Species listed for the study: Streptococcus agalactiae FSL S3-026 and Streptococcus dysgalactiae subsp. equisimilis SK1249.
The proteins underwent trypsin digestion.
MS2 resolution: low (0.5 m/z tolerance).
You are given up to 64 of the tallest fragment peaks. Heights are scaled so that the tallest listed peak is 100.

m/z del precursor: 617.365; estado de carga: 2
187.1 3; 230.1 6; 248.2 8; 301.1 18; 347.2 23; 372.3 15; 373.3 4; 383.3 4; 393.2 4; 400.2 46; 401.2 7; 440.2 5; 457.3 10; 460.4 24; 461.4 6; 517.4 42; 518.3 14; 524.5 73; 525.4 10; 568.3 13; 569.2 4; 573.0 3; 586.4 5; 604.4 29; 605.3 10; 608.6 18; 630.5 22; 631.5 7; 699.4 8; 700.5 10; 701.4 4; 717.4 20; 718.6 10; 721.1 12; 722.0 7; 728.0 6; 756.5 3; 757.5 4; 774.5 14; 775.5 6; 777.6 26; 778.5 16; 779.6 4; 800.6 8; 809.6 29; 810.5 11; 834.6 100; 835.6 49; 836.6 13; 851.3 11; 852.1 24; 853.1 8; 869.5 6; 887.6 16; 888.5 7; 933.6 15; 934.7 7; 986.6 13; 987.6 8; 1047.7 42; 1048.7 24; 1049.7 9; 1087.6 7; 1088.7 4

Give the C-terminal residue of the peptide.
Lysine (K).

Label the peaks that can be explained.
248.2 = y2, 347.2 = y3, 460.4 = y4, 517.4 = y5, 630.5 = y6, 777.6 = y7, 834.6 = y8, 933.6 = y9, 1047.7 = y10, 524.5 = y10^2, 187.1 = b2, 301.1 = b3, 400.2 = b4, 457.3 = b5, 604.4 = b6, 717.4 = b7, 774.5 = b8, 887.6 = b9, 986.6 = b10, 1087.6 = b11, 383.3 = b4-17, 440.2 = b5-17, 586.4 = b6-18, 699.4 = b7-18, 700.5 = b7-17, 756.5 = b8-18, 757.5 = b8-17, 869.5 = b9-18, 372.3 = a4, 608.6 = precursor-18^2, 401.2 = b4 M+1, 461.4 = y4 M+1, 518.3 = y5 M+1, 605.3 = b6 M+1, 631.5 = y6 M+1, 701.4 = b7-17 M+1, 718.6 = b7 M+1, 775.5 = b8 M+1, 778.5 = y7 M+1, 835.6 = y8 M+1, 888.5 = b9 M+1, 934.7 = y9 M+1, 987.6 = b10 M+1, 1048.7 = y10 M+1, 1088.7 = b11 M+1

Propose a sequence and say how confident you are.
1. SVNVGFIGIVTK (99%)

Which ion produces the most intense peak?
The annotation at m/z 834.6 is y8, which stands for the last 8 residues (GFIGIVTK), charge 1+.

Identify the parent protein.
5'-nucleotidase (yhcR, A0A8B4RCY6, Streptococcus agalactiae), residues 198 to 209; number of other genes with the same peptide: 2.

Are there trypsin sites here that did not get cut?
None present.